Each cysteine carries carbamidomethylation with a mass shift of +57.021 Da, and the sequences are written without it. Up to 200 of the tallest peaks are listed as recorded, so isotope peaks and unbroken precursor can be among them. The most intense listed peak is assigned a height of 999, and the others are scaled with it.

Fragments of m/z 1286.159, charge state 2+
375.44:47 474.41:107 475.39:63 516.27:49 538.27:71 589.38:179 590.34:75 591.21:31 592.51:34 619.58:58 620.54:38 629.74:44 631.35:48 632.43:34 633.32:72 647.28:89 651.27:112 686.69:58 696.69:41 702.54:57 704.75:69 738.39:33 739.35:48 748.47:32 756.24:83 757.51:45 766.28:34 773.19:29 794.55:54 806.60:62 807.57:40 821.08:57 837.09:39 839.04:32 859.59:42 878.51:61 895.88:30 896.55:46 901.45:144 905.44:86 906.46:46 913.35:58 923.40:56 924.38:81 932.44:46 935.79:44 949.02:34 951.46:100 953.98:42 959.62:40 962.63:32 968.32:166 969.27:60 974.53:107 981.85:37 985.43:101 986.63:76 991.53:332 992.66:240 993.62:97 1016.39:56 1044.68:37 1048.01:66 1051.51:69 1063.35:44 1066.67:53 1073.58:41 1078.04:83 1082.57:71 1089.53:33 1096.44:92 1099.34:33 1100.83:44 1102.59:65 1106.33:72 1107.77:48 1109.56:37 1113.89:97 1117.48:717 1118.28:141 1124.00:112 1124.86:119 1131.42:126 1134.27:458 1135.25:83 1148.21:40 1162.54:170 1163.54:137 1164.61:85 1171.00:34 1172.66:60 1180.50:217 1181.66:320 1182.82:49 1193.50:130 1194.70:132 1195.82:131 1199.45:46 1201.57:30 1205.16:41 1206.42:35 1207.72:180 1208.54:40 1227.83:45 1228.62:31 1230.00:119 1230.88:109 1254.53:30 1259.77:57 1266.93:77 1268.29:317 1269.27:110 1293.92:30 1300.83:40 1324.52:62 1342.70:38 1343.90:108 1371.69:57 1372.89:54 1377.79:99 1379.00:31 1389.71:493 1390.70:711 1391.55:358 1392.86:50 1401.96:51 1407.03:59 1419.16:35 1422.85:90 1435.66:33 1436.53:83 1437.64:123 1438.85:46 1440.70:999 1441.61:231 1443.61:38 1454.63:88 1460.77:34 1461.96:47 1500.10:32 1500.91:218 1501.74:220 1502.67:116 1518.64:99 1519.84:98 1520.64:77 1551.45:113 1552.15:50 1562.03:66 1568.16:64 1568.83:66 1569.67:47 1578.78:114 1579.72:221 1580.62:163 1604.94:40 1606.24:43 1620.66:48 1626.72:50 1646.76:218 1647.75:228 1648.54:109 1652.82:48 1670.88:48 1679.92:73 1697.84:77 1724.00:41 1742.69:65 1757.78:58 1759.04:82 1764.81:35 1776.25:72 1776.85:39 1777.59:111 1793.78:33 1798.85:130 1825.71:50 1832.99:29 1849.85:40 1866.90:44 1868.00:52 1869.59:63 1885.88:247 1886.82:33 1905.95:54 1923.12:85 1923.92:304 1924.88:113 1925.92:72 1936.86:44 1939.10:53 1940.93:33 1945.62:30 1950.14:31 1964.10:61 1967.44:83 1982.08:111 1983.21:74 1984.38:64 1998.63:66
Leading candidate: QVGSNSLSTEQPLITDAQDLVDLK (very high, 99%)
Modifications: none
Elemental formula: C109H183N29O42
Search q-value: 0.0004
Protein: Twinfilin-1 (TWF1, P53250)
Taxon: Saccharomyces cerevisiae
Order not fixed by the main ion series: Q1-L7, A17-L20, V21-K24
Peak assignments: 474.41 (y4), 756.24 (b8-NH3), 773.19 (b8), 901.45 (y8), 985.43 (b10-H2O), 1016.39 (y9), 1117.48 (y10), 1131.42 (b11), 1324.52 (b13-NH3), 1343.90 (y12), 1436.53 (b14-H2O), 1437.64 (b14-NH3), 1440.70 (y13), 1441.61 (y13 isotope), 1454.63 (b14), 1568.83 (y14), 1569.67 (y14 isotope), 1652.82 (b16-H2O), 1670.88 (b16), 1697.84 (y15), 1798.85 (y16), 1885.88 (y17), 1886.82 (y17 isotope)

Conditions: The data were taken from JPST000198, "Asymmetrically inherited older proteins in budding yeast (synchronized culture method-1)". Species: Saccharomyces cerevisiae. The sample: material: mother cells; treatment: alpha-factor synchronization; time: one cell cycle after G1 release; fraction: fraction 2. The digesting enzyme was trypsin. The peptides were measured on LTQ Orbitrap. Fragment tolerance: 0.5 m/z.